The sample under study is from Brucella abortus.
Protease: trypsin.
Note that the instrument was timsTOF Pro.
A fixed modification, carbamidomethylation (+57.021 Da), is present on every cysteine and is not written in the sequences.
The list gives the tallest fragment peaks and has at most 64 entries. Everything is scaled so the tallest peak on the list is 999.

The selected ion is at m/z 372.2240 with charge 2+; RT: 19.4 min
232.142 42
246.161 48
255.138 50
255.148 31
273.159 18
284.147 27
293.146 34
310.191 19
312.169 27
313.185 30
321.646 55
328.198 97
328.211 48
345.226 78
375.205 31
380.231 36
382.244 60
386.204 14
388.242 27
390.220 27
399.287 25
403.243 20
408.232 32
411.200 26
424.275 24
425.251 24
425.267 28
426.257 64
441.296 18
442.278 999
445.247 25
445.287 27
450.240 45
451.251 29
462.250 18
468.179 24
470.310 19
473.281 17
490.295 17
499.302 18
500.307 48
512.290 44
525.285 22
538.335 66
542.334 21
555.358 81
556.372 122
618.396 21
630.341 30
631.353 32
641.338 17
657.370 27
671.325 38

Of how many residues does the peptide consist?
7 amino acid residues.

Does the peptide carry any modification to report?
No modifications to list.

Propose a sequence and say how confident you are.
STIPLGR
ID confidence: 98%

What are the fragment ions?
y2+ 232.142; y3-NH3+ 328.198; y3+ 345.226; y4-NH3+ 425.251; y4+ 442.278; y5-NH3+ 538.335; y5+ 555.358

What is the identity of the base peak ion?
The ion y4+ gives the peak at m/z 442.278; it corresponds to the last 4 residues (PLGR), charge 1+.

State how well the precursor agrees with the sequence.
-0.4 ppm, based on a calculated m/z of 372.2241.

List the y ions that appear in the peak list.
y2, y3, y4 and y5.